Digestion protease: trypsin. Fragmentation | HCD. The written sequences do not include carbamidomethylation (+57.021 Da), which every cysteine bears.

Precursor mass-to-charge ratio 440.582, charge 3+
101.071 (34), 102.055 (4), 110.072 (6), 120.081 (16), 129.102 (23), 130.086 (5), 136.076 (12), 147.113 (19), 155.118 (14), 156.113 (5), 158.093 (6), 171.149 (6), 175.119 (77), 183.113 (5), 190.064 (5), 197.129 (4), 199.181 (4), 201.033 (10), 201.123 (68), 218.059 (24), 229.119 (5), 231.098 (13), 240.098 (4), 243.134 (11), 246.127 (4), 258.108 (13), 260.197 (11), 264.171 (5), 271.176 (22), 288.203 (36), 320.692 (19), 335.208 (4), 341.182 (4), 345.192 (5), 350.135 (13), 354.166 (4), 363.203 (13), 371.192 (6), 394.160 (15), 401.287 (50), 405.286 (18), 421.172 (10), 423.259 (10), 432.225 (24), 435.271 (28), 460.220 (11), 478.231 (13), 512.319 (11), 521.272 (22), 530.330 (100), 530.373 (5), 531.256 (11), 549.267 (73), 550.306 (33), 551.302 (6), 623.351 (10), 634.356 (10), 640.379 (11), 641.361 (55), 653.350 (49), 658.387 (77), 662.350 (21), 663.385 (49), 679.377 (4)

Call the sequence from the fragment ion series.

With m/z 440.582 and charge 3+, the precursor has a neutral mass of 1318.724 Da.

y ladder (C-terminus first), start = water + proton (19.018):
y1 175.119: +156.101 = R
y2 288.203: +113.084 = L/I
y3 401.287: +113.084 = L/I
y4 530.330: +129.043 = E
y5 658.387: +128.057 = Q
From the end of the y ladder to the whole peptide (MH+): 661.34 = an unresolved gap

From a start of one proton (1.007), the b ions read from the N-terminal end:
b? 363.203: +362.196 = an unresolved gap
b? 478.231: +115.028 = D
b? 549.267: +71.036 = A
b? 662.350: +113.083 = L/I

Together the steps give <362.196>DALQELLR, with each open stretch written as its mass. Any L could be I.

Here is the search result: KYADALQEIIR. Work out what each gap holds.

362.196: KYA, 362.195 by calculation
Calculated mass 1318.725 Da; observed 1318.724 Da.

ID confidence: 0.99
Ions assigned: 101.071 imm. Q, 102.055 imm. E, 136.076 imm. Y, 158.093 y1-NH3, 175.119 y1, 240.098 int(QE-H2O), 243.134 int(EI), 258.108 int(QE), 264.171 a2, 271.176 y2-NH3, 288.203 y2, 320.692 y5-H2O++, 335.208 a3, 345.192 b3-H2O, 350.135 int(YAD), 363.203 b3, 371.192 int(LQE), 401.287 y3, 421.172 int(YADA), 460.220 b4-H2O, 478.231 b4, 512.319 y4-H2O, 521.272 a5, 530.330 y4, 531.256 b5-H2O, 549.267 b5, 634.356 a6, 640.379 y5-H2O, 641.361 y5-NH3, 658.387 y5, 662.350 b6